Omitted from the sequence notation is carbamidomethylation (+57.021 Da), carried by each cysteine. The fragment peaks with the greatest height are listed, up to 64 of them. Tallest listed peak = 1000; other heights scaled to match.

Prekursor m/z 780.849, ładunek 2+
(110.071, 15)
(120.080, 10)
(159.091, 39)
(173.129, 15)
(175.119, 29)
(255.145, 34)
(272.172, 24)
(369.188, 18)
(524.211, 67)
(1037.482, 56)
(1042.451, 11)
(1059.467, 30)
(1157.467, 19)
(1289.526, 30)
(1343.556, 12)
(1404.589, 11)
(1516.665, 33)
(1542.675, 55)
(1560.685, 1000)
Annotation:
175.119 y1 +R
272.172 y2 +P
1037.482 y9
524.211 b4
1289.526 b11
255.145 y2-NH3
369.188 b3-H2O
1157.467 b10-H2O
173.129 a2
1560.685 precursor
120.080 immonium F
159.091 immonium W
Match: VTWDSSFCAVNPR with a sodium ion in place of a proton (+21.982 Da); the site is not settled
Conf.: toss-up, 40%

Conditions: Sampled organism(s): Rattus norvegicus. Sample conditions: material: bone marrow mesenchymal stem cells (lysate); pull-down: IgG control; extract: immunoprecipitate. Protease for the digest: trypsin. Data acquired on Q Exactive. Charge deconvolution was applied to those fragments whose charge was readable.